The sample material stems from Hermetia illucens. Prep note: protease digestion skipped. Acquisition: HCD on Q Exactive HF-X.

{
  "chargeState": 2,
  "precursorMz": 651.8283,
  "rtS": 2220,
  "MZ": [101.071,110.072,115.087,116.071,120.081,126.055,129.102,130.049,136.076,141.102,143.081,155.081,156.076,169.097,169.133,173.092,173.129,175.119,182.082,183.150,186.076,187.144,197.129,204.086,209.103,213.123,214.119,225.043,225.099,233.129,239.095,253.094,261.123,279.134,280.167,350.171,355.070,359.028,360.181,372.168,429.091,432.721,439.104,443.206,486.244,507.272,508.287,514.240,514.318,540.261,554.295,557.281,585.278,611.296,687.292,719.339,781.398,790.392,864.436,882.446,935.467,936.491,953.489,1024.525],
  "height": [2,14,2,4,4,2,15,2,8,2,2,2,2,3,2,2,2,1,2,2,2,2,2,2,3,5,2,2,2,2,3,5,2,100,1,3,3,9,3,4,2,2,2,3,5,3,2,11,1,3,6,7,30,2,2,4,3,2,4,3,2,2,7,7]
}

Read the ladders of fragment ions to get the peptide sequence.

Precursor record: m/z 651.8283 | charge 2+ | neutral mass 1301.642 Da.

y series, read from the C-terminus, beginning at water plus a proton (19.018):
y1 182.082: +163.064 = Y
y2 279.134: +97.052 = P
y3 350.171: +71.037 = A
Remainder from the last y ion to MH+: 952.48 = an unassigned stretch

The b-ion series, read from the N-terminus, with a start of 1.007 (one proton):
b2 143.081: +142.074 = maybe A + A
b3 214.119: +71.038 = A
b5 514.240: +300.121 = a gap, perhaps H + Y, or N + W
b6 585.278: +71.038 = A
b8 781.398: +196.120 = a gap, perhaps P + V
b9 882.446: +101.048 = T
b10 953.489: +71.043 = A
b11 1024.525: +71.036 = A
MH+ less water exceeds the last b ion by 260.11, corresponding to a gap, perhaps L/I + M(+15.99), or P + Y

The steps fix <gap 142.074>A<gap 300.121>A<gap 196.120>TAAPY, where a mass stands for residues that they leave open.

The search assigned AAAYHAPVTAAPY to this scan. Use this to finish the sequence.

- AA: calculated 142.074, observed 142.074
- YH: calculated 300.122, observed 300.121
- PV: calculated 196.121, observed 196.120
The peptide's calculated mass is 1301.640 Da.

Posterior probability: 99%
What each peak is:
  182.082 y1
  279.134 y2
  350.171 y3
  143.081 b2
  214.119 b3
  514.240 b5
  585.278 b6
  781.398 b8
  882.446 b9
  953.489 b10
  1024.525 b11
  261.123 y2-H2O
  864.436 b9-H2O
  432.721 b9-H2O²⁺
  935.467 b10-H2O
  115.087 a2
  486.244 a5
  557.281 a6
  141.102 AP-CO internal
  155.081 TA-H2O internal
  169.097 AP internal
  169.133 PV-CO internal
  173.092 TA internal
  197.129 PV internal
  209.103 HA internal
  372.168 AYH internal
  443.206 AAYH internal
  110.072 H immonium
  136.076 Y immonium